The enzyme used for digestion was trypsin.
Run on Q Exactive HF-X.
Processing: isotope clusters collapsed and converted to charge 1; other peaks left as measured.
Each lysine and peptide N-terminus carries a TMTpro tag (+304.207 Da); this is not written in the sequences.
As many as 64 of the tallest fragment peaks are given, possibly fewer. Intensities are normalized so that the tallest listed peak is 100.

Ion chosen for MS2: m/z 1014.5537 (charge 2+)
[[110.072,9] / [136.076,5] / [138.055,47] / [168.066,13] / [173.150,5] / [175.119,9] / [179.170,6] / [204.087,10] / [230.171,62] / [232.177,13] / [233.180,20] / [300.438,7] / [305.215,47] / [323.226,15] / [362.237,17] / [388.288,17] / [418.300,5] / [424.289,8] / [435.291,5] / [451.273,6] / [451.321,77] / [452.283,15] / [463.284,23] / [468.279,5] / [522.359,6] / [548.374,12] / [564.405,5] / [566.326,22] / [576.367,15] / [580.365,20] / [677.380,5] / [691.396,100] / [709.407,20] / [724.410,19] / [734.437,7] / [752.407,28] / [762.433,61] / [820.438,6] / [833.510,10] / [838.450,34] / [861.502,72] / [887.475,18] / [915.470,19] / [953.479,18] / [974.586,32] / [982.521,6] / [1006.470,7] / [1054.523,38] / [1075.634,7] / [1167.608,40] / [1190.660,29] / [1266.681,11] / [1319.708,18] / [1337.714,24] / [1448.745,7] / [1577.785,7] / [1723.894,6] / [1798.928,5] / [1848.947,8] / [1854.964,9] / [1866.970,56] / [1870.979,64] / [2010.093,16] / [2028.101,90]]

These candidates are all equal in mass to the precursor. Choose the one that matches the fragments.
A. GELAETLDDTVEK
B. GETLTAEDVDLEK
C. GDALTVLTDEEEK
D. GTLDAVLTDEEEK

Option: D; peptide: GTLDAVLTDEEEK.

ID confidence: confident
Assigned peaks:
691.396,b4
2028.101,precursor
451.321,y1
861.502,b6
762.433,b5
305.215,cleaved tag
1167.608,y7
1054.523,y6
838.450,y4
974.586,b7
1190.660,b9
1337.714,y9
463.284,b2
709.407,y3
580.365,y2
1319.708,b10
953.479,y5
362.237,b1
576.367,b3
548.374,a3
1266.681,y8
833.510,a6
1075.634,b8
1448.745,b11
734.437,a5
1577.785,b12
820.438,y4-H2O
435.291,a2